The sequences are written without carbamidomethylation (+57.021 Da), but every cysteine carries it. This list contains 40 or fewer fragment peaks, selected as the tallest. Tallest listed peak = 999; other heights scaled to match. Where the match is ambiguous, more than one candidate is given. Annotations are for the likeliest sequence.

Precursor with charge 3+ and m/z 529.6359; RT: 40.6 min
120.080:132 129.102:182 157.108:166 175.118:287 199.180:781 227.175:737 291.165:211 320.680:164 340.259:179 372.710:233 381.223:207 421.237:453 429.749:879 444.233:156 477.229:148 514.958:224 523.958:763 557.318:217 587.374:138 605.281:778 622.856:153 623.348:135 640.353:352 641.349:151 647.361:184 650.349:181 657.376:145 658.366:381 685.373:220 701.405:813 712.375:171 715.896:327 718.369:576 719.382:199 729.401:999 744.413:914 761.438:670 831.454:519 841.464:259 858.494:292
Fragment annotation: y1 +R 175.118; y6 761.438; y6(2+) 381.223; y7 +P 858.494; y7(2+) 429.749; y11(2+) 622.856; y12(2+) +W 715.896; b3 +RWT 444.233; b4 +L 557.318; b5 +T 658.366; b6 +A 729.401; b11(2+) 650.349; y1-H2O 157.108; y5-NH3 647.361; y6-NH3 744.413; y6-NH3(2+) 372.710; y7-NH3 841.464; y7-NH3(2+) 421.237; b5-H2O 640.353; b5-H2O(2+) 320.680; b6-NH3 712.375; a6 701.405; prec-NH3(3+) 523.958
Possible identities:
* RWTLTAPPGYRLR | confident, 99%
Chemical formula: C73H115N23O17
Monoisotopic mass: 1585.8841 Da
Precursor error: +1.1 ppm
Explained intensity: 63%
Backbone bonds with an ion: 9 of 12
Species: Homo sapiens
Observed mass: 1585.886 Da
Stretches of unproven order: P8-R11

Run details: Derived from Homo sapiens. enzyme=trypsin. Peptide fragmentation: HCD.